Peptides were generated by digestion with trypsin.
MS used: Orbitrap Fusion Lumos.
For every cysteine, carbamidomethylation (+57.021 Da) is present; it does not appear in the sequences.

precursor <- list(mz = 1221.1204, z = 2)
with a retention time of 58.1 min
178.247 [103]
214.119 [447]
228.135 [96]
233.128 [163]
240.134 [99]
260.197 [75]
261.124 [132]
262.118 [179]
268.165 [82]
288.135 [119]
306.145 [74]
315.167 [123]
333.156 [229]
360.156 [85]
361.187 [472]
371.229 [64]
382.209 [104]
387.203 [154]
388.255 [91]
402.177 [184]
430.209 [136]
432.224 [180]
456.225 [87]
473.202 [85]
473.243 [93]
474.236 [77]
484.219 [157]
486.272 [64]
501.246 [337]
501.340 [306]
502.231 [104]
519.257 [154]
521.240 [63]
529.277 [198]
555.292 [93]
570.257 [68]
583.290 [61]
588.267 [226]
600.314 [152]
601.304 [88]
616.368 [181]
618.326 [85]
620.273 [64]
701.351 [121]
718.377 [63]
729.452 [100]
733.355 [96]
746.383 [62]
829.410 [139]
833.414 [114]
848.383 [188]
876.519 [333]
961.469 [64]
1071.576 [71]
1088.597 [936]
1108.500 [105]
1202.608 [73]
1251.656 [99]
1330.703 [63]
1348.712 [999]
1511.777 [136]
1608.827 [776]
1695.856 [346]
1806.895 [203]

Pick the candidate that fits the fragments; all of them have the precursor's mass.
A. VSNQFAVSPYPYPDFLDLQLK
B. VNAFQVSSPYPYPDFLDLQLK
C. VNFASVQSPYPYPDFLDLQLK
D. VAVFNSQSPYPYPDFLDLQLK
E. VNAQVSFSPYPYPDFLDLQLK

The answer is C, VNFASVQSPYPYPDFLDLQLK.

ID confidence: confident, 99%
Ions assigned: 260.197 [y2 +LK] | 388.255 [y3 +Q] | 501.340 [y4 +L] | 616.368 [y5 +D] | 729.452 [y6 +L] | 876.519 [y7 +F] | 1088.597 [y9 +PD] | 1251.656 [y10 +Y] | 1348.712 [y11 +P] | 1511.777 [y12 +Y] | 1608.827 [y13 +P] | 1695.856 [y14 +S] | 214.119 [b2 +VN] | 361.187 [b3 +F] | 432.224 [b4 +A] | 519.257 [b5 +S] | 618.326 [b6 +V] | 746.383 [b7 +Q] | 833.414 [b8 +S] | 371.229 [y3-NH3] | 1071.576 [y9-NH3] | 1330.703 [y11-H2O] | 1806.895 [y15-NH3] | 501.246 [b5-H2O] | 502.231 [b5-NH3] | 600.314 [b6-H2O] | 601.304 [b6-NH3] | 228.135 [internal-VQ] | 233.128 [internal-PY-CO] | 261.124 [internal-PY] | 262.118 [internal-NF] | 288.135 [internal-FAS-H2O] | 306.145 [internal-FAS] | 315.167 [internal-SVQ] | 333.156 [internal-NFA] | 360.156 [internal-PDF] | 473.202 [internal-PYPD] | 473.243 [internal-PDFL] | 521.240 [internal-PYPY] | 588.267 [internal-PDFLD] | 620.273 [internal-PYPDF] | 701.351 [internal-PDFLDL] | 733.355 [internal-PYPDFL]